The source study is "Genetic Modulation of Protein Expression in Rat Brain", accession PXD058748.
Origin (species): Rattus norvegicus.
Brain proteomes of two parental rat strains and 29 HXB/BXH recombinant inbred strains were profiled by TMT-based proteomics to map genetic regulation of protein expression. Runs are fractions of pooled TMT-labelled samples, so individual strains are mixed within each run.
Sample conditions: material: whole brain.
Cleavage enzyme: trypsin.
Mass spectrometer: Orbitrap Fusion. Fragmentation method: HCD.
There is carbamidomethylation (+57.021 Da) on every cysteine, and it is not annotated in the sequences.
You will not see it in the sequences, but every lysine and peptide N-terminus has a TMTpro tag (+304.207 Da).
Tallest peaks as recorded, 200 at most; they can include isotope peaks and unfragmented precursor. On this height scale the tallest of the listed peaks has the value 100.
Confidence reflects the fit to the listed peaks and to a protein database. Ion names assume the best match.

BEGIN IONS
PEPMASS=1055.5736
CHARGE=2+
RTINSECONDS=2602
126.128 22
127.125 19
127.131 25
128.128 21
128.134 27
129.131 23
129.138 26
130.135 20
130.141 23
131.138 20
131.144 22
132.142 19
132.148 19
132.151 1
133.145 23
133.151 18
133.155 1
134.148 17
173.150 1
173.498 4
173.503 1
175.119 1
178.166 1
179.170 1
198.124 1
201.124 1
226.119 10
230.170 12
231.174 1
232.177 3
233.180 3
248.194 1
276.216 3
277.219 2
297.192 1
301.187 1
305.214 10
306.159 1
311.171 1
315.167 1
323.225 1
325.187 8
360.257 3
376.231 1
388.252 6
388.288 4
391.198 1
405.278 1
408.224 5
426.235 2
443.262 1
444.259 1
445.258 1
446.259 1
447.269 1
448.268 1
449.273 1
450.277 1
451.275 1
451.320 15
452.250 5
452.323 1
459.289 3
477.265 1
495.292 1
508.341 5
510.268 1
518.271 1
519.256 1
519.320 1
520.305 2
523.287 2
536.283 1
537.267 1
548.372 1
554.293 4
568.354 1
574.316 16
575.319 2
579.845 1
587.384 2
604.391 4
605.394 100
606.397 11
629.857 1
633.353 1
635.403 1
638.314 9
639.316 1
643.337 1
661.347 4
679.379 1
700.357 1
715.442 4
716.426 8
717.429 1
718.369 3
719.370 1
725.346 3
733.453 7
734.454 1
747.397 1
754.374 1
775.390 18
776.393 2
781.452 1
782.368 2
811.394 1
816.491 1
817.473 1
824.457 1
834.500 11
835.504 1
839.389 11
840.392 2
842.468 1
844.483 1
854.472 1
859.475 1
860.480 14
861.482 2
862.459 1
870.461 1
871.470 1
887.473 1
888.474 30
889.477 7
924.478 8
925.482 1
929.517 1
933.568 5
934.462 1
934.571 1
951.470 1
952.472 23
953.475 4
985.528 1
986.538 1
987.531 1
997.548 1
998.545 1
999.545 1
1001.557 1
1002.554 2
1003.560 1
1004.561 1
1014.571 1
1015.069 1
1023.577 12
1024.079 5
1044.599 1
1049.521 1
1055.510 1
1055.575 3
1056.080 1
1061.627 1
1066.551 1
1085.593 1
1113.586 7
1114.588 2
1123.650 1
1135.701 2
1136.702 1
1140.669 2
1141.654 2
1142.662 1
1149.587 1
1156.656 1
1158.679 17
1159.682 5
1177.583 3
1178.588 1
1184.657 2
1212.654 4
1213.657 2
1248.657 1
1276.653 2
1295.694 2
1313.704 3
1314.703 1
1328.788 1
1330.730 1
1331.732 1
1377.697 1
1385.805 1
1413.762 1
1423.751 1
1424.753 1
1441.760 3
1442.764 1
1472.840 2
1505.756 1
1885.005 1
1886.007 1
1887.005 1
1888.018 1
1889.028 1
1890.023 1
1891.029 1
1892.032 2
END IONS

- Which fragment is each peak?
  451.320  y1 +K
508.341  y2 +G
605.394  y3 +P
733.453  y4 +Q
834.500  y5 +T
933.568  y6 +V
1061.627  y7 +Q
1158.679  y8 +P
579.845  y8²⁺
1328.788  y10 +GL
1385.805  y11 +G
1472.840  y12 +S
452.250  b1 +M(+15.99)
523.287  b2 +A
638.314  b3 +D
725.346  b4 +S
782.368  b5 +G
839.389  b6 +G
952.472  b7 +L
1049.521  b8 +P
1177.583  b9 +Q
1276.653  b10 +V
1377.697  b11 +T
1505.756  b12 +Q
587.384  y3-H2O
715.442  y4-H2O
716.426  y4-NH3
816.491  y5-H2O
817.473  y5-NH3
1044.599  y7-NH3
1140.669  y8-H2O
1141.654  y8-NH3
459.289  b2-CH4SO
574.316  b3-CH4SO
661.347  b4-CH4SO
718.369  b5-CH4SO
775.390  b6-CH4SO
888.474  b7-CH4SO
934.462  b7-H2O
985.528  b8-CH4SO
1113.586  b9-CH4SO
1212.654  b10-CH4SO
1313.704  b11-CH4SO
1441.760  b12-CH4SO
495.292  a2
754.374  a5
811.394  a6
924.478  a7
1149.587  a9
1248.657  a10
1023.577  precursor-CH4SO²⁺
1055.575  precursor²⁺
198.124  internal PQ-CO
201.124  internal VT
226.119  internal PQ
315.167  internal SGGL
325.187  internal PQV
426.235  internal PQVT
554.293  internal PQVTQ
305.214  tag ion
126.128  reporter
127.125  reporter
127.131  reporter
128.128  reporter
128.134  reporter
129.131  reporter
129.138  reporter
130.135  reporter
130.141  reporter
131.138  reporter
131.144  reporter
132.142  reporter
132.148  reporter
132.151  reporter
133.145  reporter
133.151  reporter
133.155  reporter
134.148  reporter
452.323  y1 iso1
575.319  b3-CH4SO iso1
606.397  y3 iso1
639.316  b3 iso1
717.429  y4-NH3 iso1
719.370  b5-CH4SO iso1
734.454  y4 iso1
776.393  b6-CH4SO iso1
835.504  y5 iso1
840.392  b6 iso1
889.477  b7-CH4SO iso1
925.482  a7 iso1
934.571  y6 iso1
953.475  b7 iso1
986.538  b8-CH4SO iso1
1024.079  precursor-CH4SO²⁺ iso1
1056.080  precursor²⁺ iso1
1114.588  b9-CH4SO iso1
1142.662  y8-NH3 iso1
1159.682  y8 iso1
1178.588  b9 iso1
1213.657  b10-CH4SO iso1
1314.703  b11-CH4SO iso1
1442.764  b12-CH4SO iso1

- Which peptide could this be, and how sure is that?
  M(+15.99)ADSGGLPQVTQPGK
P(correct): 99%

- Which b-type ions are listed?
  b1, b2, b3, b4, b5, b6, b7, b8, b9, b10, b11 and b12.

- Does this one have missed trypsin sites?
  It has none.